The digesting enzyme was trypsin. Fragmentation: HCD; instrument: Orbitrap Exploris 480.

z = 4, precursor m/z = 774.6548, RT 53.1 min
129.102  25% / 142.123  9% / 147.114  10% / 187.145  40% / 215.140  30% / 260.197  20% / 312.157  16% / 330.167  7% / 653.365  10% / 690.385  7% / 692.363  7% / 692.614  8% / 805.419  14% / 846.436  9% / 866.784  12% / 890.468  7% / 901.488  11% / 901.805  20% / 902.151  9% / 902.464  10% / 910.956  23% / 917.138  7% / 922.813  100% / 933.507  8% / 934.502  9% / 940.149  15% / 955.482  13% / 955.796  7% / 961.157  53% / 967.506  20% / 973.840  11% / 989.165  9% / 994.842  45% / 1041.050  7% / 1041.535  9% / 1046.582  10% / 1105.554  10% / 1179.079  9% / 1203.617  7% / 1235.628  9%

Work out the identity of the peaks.
147.114 = y(1) +K | 260.197 = y(2) +I | 690.385 = y(6) | 805.419 = y(7) +D | 933.507 = y(8) +K | 1046.582 = y(9) +L | 653.365 = y(11)++ +KM | 846.436 = y(14)++ +QEE | 910.956 = y(15)++ +E | 967.506 = y(16)++ +I | 1041.050 = y(17)++ +F | 1105.554 = y(18)++ +E | 1179.079 = y(19)++ +M[Oxidation] | 1235.628 = y(20)++ +L | 866.784 = y(21)+++ +K | 890.468 = y(22)+++ +A | 922.813 = y(23)+++ +P | 692.363 = y(23)++++ | 961.157 = y(24)+++ +D | 994.842 = y(25)+++ +T | 215.140 = b(2) +IT | 330.167 = b(3) +D | 1203.617 = b(20)++ | 129.102 = y(1)-H2O | 902.464 = y(15)-NH3++ | 312.157 = b(3)-H2O | 187.145 = a(2) | 692.614 = y(23)++++ 13C | 934.502 = y(8) 13C

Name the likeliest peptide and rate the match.
  ITDPAKLM[Oxidation]EFIEQEEKMLKDMVAEIK - confident